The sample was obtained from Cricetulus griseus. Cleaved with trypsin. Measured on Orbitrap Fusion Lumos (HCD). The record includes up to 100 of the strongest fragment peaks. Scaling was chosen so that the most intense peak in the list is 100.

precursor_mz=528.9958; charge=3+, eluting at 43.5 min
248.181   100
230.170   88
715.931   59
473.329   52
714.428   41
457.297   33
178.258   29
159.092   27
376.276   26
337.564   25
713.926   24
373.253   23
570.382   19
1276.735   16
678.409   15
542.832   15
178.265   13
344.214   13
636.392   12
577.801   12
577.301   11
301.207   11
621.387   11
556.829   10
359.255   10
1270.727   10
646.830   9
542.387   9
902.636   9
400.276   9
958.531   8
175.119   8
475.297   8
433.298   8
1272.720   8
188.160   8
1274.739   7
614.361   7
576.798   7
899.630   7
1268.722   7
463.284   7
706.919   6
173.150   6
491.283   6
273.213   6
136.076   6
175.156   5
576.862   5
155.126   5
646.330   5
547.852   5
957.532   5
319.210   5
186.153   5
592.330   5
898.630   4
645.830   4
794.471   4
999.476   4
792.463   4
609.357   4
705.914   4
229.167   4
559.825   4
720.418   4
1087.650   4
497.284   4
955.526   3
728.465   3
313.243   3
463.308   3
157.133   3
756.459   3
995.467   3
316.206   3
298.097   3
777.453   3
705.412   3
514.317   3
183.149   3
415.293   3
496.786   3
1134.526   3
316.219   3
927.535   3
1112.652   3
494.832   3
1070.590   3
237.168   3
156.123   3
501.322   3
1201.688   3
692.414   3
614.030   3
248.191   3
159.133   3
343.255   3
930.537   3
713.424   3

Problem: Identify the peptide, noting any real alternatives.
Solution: (tmt)-NFTK(tmt)YPK(tmt)
Estimated confidence: confident

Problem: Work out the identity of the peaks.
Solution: Y immonium 136.076, intact tag 230.170, y2++ 237.168, a1 316.219, b1 344.214, y1 376.276, a2 463.284, y2 473.329, b4++ 475.297, b2 491.283, y5++ 547.852, b5++ 556.829, b3 592.330, y6++ 621.387, y3 636.392, b5 1112.652